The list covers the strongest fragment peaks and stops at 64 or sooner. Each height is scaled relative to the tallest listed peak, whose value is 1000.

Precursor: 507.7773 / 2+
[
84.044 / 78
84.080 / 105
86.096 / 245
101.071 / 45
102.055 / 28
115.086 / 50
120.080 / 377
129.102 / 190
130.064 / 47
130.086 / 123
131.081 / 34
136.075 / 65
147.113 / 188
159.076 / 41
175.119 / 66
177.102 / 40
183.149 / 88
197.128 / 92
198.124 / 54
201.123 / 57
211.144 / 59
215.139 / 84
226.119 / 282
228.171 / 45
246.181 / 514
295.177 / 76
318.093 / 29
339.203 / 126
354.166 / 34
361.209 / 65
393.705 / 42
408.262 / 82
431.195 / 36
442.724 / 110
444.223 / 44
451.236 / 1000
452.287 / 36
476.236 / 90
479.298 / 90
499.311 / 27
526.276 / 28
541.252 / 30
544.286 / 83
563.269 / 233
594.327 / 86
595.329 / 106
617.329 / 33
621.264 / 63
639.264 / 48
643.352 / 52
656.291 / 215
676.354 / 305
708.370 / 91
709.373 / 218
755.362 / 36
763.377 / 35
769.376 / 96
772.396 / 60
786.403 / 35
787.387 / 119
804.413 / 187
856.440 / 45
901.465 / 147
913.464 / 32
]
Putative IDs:
1) IPQISN[+0.9840]DVK (0.99)
PTMs: deamidation on N6
Chemical formula: C44H75N11O16
Precursor mass error: +0.7 ppm
Explained intensity: 68%
Cleavages seen: 8 of 8
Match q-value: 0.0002
Protein's organism: Pisum sativum
Neutral mass: 1013.540 Da
Peak labels:
[
84.044 / 78 (imm(Q-NH3))
84.080 / 105 (imm(K-NH3))
86.096 / 245 (imm(L/I))
101.071 / 45 (imm(Q))
102.055 / 28 (unknown)
115.086 / 50 (unknown)
120.080 / 377 (unknown)
129.102 / 190 (y1-H2O)
130.064 / 47 (unknown)
130.086 / 123 (y1-NH3)
131.081 / 34 (unknown)
136.075 / 65 (unknown)
147.113 / 188 (y1)
159.076 / 41 (unknown)
175.119 / 66 (unknown)
177.102 / 40 (unknown)
183.149 / 88 (a2)
197.128 / 92 (unknown)
198.124 / 54 (int. PQ-CO)
201.123 / 57 (int. IS)
211.144 / 59 (b2)
215.139 / 84 (unknown)
226.119 / 282 (int. PQ)
228.171 / 45 (y2-H2O)
246.181 / 514 (y2)
295.177 / 76 (unknown)
318.093 / 29 (int. SN[+0.9840]D)
339.203 / 126 (b3)
354.166 / 34 (unknown)
361.209 / 65 (y3)
393.705 / 42 (y7-H2O++)
408.262 / 82 (unknown)
431.195 / 36 (unknown)
442.724 / 110 (y8-NH3++)
444.223 / 44 (unknown)
451.236 / 1000 (y8++)
452.287 / 36 (b4)
476.236 / 90 (y4)
479.298 / 90 (unknown)
499.311 / 27 (unknown)
526.276 / 28 (unknown)
541.252 / 30 (unknown)
544.286 / 83 (unknown)
563.269 / 233 (y5)
594.327 / 86 (unknown)
595.329 / 106 (unknown)
617.329 / 33 (unknown)
621.264 / 63 (unknown)
639.264 / 48 (unknown)
643.352 / 52 (unknown)
656.291 / 215 (int. PQISN[+0.9840]D)
676.354 / 305 (y6)
708.370 / 91 (unknown)
709.373 / 218 (unknown)
755.362 / 36 (unknown)
763.377 / 35 (unknown)
769.376 / 96 (b7)
772.396 / 60 (unknown)
786.403 / 35 (y7-H2O)
787.387 / 119 (y7-NH3)
804.413 / 187 (y7)
856.440 / 45 (unknown)
901.465 / 147 (y8)
913.464 / 32 (unknown)
]

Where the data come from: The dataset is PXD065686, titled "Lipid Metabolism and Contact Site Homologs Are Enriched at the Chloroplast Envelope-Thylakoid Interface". Species sampled: Lathyrus oleraceus. Experimental condition: material: chloroplast membrane fraction; extract: sucrose gradient membrane fraction, in-gel tryptic digest. Cleavage enzyme: trypsin. The instrument used was Orbitrap Eclipse.